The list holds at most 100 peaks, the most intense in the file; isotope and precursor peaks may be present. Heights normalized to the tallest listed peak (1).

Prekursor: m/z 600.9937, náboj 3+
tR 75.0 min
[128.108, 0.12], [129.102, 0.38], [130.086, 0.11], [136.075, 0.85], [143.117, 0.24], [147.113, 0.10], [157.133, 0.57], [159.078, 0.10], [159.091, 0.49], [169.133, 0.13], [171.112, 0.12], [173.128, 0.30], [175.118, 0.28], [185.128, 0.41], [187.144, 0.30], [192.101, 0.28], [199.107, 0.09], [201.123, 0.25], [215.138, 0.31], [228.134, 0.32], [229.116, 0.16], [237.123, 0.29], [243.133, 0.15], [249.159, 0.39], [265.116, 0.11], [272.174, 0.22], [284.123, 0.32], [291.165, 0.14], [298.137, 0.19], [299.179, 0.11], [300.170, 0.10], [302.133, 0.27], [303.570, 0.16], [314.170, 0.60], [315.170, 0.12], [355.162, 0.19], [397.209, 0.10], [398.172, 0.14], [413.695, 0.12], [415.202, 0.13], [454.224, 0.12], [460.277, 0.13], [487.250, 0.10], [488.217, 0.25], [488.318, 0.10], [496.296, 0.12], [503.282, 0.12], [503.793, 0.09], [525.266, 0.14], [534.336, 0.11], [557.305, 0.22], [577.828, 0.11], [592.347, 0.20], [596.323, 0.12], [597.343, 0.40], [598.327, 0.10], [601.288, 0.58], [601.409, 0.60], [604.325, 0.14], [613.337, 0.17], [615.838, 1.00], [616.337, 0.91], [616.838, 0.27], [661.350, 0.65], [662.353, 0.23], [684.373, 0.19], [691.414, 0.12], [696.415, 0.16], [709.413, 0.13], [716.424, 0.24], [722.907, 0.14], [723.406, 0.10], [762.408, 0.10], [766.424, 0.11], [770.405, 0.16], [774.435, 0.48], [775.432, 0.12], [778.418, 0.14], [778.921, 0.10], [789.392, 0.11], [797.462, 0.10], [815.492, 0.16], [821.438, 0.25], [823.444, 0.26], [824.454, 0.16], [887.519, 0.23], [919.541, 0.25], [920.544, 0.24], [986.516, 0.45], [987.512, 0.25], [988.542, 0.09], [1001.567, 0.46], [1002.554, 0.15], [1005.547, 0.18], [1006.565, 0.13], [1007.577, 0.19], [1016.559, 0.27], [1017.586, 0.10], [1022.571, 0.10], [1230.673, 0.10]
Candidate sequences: {"GGLETLPQALHAHLTSR": "99%"}
Modified residues: none | Calculated monoisotopic mass: 1799.9642 Da | Mass error: -2.8 ppm | Explained intensity: 20% | Cleavages seen: 9 of 16 | Organism: Bos taurus | Measured neutral mass: 1799.959 Da | Order taken from the database: G1-L3, T5-L6, P7-Q8, A9-L10, H13-T15
Fragment matches: 175.118 y1, 228.134 b3, 503.282 y9²⁺, 596.323 y5-NH3, 613.337 y5, 615.838 y11²⁺, 616.337 y11²⁺ isotope, 616.838 y11²⁺ 2nd isotope, 684.373 y6, 722.907 y13²⁺, 723.406 y13²⁺ isotope, 770.405 b15²⁺, 778.418 b8-H2O, 821.438 y7, 988.542 y9-NH3, 1005.547 y9, 1230.673 y11
Another precursor seems to contribute: YTPEQVAM(ox)ATVTALHR (3+), giving 265.116 b2, 496.296 y4, 597.343 y5, 696.415 y6, 797.462 y7

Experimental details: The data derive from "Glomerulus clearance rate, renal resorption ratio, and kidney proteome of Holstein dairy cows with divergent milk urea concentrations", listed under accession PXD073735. Origin (species): Bos taurus. The sample: strain: German Holstein; material: kidney cortex and medulla; medium: total mixed ration, 15% crude protein. The proteins were cleaved with trypsin. Measured on Q Exactive HF.